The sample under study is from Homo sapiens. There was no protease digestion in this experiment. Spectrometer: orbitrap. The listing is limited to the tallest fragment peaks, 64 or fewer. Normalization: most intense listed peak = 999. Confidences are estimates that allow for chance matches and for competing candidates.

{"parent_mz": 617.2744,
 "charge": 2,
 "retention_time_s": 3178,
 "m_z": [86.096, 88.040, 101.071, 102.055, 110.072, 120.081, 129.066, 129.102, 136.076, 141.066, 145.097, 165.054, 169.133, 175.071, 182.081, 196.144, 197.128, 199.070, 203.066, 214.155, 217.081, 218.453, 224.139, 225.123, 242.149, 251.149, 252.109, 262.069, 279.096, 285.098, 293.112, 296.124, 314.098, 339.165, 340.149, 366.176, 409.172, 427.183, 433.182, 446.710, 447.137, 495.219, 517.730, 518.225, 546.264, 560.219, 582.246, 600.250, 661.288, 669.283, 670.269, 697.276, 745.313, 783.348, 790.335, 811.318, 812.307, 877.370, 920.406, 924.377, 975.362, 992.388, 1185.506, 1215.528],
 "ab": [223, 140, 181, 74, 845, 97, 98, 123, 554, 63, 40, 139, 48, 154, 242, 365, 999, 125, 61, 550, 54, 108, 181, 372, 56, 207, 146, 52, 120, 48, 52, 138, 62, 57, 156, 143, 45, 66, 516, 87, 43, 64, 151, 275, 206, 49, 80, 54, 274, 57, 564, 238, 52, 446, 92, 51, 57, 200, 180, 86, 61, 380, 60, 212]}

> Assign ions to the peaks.
182.081 is y1 +Y; 296.124 is y2 +N; 433.182 is y3 +H; 546.264 is y4 +L; 661.288 is y5 +D; 790.335 is y6 +E; 877.370 is y7 +S; 992.388 is y8 +D; 242.149 is b2 +QL; 279.096 is y2-NH3; 975.362 is y8-NH3; 224.139 is b2-H2O; 225.123 is b2-NH3; 339.165 is b3-H2O; 340.149 is b3-NH3; 427.183 is b4-NH3; 670.269 is b6-H2O; 783.348 is b7-H2O; 920.406 is b8-H2O; 517.730 is b9-H2O^2+; 518.225 is b9-NH3^2+; 101.071 is a1; 214.155 is a2; 175.071 is DS-CO internal; 199.070 is SE-H2O internal; 203.066 is DS internal; 217.081 is SE internal; 251.149 is LH internal; 252.109 is HN internal; 366.176 is DLH internal; 447.137 is DSED internal; 495.219 is EDLH internal; 86.096 is immonium L/I; 88.040 is immonium D; 102.055 is immonium E; 110.072 is immonium H; 136.076 is immonium Y

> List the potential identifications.
* QLDSEDLHNY, very high

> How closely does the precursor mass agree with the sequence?
Compared with the calculated m/z (617.2727), the error amounts to +2.7 ppm.

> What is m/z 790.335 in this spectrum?
Peak m/z 790.335 -> y6: the last 6 residues (EDLHNY), charge 1+.